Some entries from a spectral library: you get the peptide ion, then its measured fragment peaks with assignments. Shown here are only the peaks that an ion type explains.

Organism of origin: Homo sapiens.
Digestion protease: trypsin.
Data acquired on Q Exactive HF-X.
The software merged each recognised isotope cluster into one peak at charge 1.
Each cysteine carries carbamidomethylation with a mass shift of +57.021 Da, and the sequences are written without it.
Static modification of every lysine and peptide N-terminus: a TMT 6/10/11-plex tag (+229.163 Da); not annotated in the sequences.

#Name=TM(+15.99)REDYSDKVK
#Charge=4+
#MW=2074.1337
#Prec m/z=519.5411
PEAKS
	136.08;198 <imm. Y>
	230.17;999 <whole tag>
	303.22;122 <a1>
	376.28;237 <y1>
	475.35;122 <y2>
	814.43;857 <b5-CH4SO>
	832.60;410 <y3>
	878.43;88 <b5>
	947.63;147 <y4>
	1034.66;396 <y5>
	1179.55;266 <b8-CH4SO>
	1197.73;573 <y6>
	1312.75;103 <y7>
	2075.15;187 <p>
Probability correct: 99%

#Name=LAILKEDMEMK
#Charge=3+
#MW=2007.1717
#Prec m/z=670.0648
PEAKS
	104.05;101 <imm. M>
	230.17;999 <whole tag>
	315.26;139 <a1>
	343.26;298 <b1>
	376.28;144 <y1>
	414.29;152 <b2>
	527.38;93 <b3>
	767.40;100 <y4>
	1241.79;174 <b7>
Probability correct: 99%